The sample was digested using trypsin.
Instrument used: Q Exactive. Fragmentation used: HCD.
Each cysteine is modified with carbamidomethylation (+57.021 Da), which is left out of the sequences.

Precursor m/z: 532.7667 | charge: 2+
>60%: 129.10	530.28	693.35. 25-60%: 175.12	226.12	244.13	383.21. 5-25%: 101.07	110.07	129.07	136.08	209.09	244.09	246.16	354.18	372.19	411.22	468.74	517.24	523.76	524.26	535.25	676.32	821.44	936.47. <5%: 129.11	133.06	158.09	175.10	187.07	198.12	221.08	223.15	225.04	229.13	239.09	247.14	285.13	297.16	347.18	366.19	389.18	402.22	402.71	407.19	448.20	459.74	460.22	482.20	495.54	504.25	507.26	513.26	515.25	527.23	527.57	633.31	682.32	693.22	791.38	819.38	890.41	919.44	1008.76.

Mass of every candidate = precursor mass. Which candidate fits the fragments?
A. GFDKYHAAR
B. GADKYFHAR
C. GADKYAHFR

B, i.e. GADKYFHAR. Number of matched b and y ions: 5 for A, 18 for B and 14 for C.

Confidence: almost certain
Identified fragments:
101.07,a2
110.07,Imm-H
129.07,b2
136.08,Imm-Y
158.09,y1-NH3
175.12,y1
187.07,AD internal
229.13,y2-NH3
244.09,b3
244.13,DK internal
246.16,y2
285.13,FH internal
347.18,y5 2+
354.18,b4-H2O
366.19,y3-NH3
372.19,b4
383.21,y3
402.71,y6-NH3 2+
407.19,DKY internal
411.22,y6 2+
448.20,YFH internal
459.74,y7-H2O 2+
460.22,y7-NH3 2+
468.74,y7 2+
504.25,y8 2+
507.26,a5
513.26,y4-NH3
517.24,b5-H2O
523.76,parent-H2O 2+
524.26,parent-NH3 2+
530.28,y4
535.25,b5
676.32,y5-NH3
682.32,b6
693.35,y5
791.38,a7
819.38,b7
821.44,y6
890.41,b8
919.44,y7-NH3
936.47,y7